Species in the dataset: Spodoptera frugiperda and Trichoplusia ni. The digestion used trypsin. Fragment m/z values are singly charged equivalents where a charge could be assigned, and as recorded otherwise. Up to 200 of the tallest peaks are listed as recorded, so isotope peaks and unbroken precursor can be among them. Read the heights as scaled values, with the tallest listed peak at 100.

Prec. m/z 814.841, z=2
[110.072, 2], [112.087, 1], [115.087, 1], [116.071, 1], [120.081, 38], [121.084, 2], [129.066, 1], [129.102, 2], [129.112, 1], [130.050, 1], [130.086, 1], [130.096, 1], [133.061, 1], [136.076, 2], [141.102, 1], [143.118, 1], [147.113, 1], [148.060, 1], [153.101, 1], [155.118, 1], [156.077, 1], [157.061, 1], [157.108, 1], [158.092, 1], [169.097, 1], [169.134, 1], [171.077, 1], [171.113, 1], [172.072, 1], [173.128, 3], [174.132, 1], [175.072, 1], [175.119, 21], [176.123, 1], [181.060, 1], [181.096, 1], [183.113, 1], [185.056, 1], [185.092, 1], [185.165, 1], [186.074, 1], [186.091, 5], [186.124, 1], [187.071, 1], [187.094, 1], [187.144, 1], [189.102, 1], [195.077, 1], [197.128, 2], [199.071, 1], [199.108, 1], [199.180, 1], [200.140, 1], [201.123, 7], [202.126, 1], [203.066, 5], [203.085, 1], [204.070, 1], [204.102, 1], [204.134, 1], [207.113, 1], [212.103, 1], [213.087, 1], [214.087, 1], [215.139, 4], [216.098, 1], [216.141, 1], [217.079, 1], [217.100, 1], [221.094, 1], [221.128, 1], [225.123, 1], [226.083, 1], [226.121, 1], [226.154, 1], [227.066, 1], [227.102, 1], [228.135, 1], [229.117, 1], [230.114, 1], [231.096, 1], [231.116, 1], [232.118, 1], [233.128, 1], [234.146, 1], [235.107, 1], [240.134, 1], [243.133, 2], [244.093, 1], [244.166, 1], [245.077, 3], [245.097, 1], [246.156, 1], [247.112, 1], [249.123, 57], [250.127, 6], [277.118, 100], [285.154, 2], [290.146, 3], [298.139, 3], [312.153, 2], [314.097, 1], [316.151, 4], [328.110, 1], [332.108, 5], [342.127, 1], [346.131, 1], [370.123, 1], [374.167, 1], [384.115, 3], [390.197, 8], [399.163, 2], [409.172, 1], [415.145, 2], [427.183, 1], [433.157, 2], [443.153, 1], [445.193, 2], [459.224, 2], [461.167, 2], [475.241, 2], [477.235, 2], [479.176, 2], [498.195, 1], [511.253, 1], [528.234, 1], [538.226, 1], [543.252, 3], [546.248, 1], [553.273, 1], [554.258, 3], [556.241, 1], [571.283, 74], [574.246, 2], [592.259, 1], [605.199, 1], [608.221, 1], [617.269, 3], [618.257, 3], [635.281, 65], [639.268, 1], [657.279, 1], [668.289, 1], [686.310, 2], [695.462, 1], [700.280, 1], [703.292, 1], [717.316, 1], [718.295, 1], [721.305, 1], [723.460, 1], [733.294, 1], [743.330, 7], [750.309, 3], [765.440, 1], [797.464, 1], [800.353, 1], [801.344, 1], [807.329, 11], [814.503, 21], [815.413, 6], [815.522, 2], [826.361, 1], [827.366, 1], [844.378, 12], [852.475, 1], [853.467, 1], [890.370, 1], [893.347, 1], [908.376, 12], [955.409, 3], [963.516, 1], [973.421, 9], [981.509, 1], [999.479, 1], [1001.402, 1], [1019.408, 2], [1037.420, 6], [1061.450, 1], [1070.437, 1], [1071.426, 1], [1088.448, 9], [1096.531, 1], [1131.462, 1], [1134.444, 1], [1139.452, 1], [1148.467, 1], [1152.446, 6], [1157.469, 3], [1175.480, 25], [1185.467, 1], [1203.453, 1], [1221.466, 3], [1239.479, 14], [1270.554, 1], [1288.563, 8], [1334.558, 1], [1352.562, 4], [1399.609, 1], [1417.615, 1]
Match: FEISDETGDPM(+15.99)TDR
Chance of being right: 99%
Formula: C66H101N17O29S | Monoisotopic mass: 1627.6672 Da | Share of listed intensity explained: 82% | Measured neutral mass: 1627.667 Da | Order taken from the database: F1-E2, M11-T12
Annotation: 277.118 -> b2, 571.283 -> y5-CH4SO, 635.281 -> y5, 249.123 -> a2, 120.081 -> imm. F, 1175.480 -> y11-CH4SO, 175.119 -> y1, 1239.479 -> y11, 844.378 -> y8-CH4SO, 908.376 -> y8, 807.329 -> y7, 1088.448 -> y10-CH4SO, 973.421 -> y9-CH4SO, 1288.563 -> y12-CH4SO, 743.330 -> y7-CH4SO, 201.123 -> int. IS, 250.127 -> a2 iso1, 1152.446 -> y10, 1037.420 -> y9, 332.108 -> int. SDE, 203.066 -> int. SD, 215.139 -> int. EI-CO, 1352.562 -> y12, 316.151 -> int. ISD, 245.077 -> int. DE, 298.139 -> int. ISD-H2O, 173.128 -> int. IS-CO, 618.257 -> y5-NH3, 290.146 -> y2, 1221.466 -> y11-H2O, 750.309 -> y6, 617.269 -> y5-H2O, 121.084 -> imm. F iso1, 1019.408 -> y9-H2O, 433.157 -> int. SDET, 461.167 -> int. DPM(+15.99)T, 686.310 -> y6-CH4SO, 445.193 -> int. EISD, 574.246 -> b5-H2O, 243.133 -> int. EI, 459.224 -> b4-H2O, 477.235 -> b4, 225.123 -> int. EI-H2O, 176.123 -> y1 iso1, 374.167 -> y3-NH3, 1134.444 -> y10-H2O, 314.097 -> int. SDE-H2O, 213.087 -> int. DP, 538.226 -> y4, 245.097 -> int. PM(+15.99), 592.259 -> b5, 175.072 -> int. SD-CO, 158.092 -> y1-NH3, 217.100 -> int. PM(+15.99)-CO, 890.370 -> y8-H2O, 185.056 -> int. SD-H2O, 231.096 -> int. ET, 183.113 -> int. IS-H2O, 202.126 -> int. IS iso1, 1334.558 -> y12-H2O, 112.087 -> imm. R-NH3, 185.092 -> int. DP-CO, 721.305 -> b6, 216.141 -> int. EI-CO iso1, 703.292 -> b6-H2O, 227.066 -> int. DE-H2O, 204.070 -> int. SD iso1, 129.112 -> imm. R, 157.108 -> y1-H2O, 214.087 -> int. DP iso1, 1417.615 -> y13-CH4SO, 174.132 -> int. IS-CO iso1